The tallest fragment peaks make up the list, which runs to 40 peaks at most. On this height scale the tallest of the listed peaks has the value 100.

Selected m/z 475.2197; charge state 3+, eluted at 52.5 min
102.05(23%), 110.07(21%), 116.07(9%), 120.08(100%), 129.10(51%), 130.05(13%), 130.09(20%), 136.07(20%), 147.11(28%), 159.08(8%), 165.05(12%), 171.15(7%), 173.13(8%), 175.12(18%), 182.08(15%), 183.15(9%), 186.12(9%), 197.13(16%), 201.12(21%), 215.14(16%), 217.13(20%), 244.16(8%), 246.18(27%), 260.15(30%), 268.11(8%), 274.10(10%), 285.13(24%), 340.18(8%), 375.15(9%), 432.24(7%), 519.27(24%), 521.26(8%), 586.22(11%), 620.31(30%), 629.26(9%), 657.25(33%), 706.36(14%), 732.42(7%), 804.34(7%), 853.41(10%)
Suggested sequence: FHDGEAFTSADVK
Estimated confidence: very strong
Modified residues: none
Monoisotopic mass: 1422.6416 Da
Precursor mass error: -3.0 ppm
Share of listed intensity explained: 61%
Bond coverage: 8 of 12
What each peak is:
- imm E, 102.05
- imm H, 110.07
- imm F, 120.08
- y1-H2O, 129.10
- y1-NH3, 130.09
- y1, 147.11
- internal-SA, 159.08
- y2, 246.18
- internal-SAD, 274.10
- b2, 285.13
- internal-TSAD, 375.15
- y4, 432.24
- y5, 519.27
- b5, 586.22
- y6, 620.31
- a6, 629.26
- b6, 657.25
- b7, 804.34

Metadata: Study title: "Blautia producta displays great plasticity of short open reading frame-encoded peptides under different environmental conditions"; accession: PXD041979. Source species: Blautia producta ATCC 27340 = DSM 2950. Recorded for this sample: strain: DSM 2950; genome: CP039126; material: cells; time: exponential phase; medium: YCFA; extract: low-molecular-weight fraction, basic depletion (ACN/TEAB). Proteolytic enzyme: trypsin. Spectra were acquired by HCD fragmentation.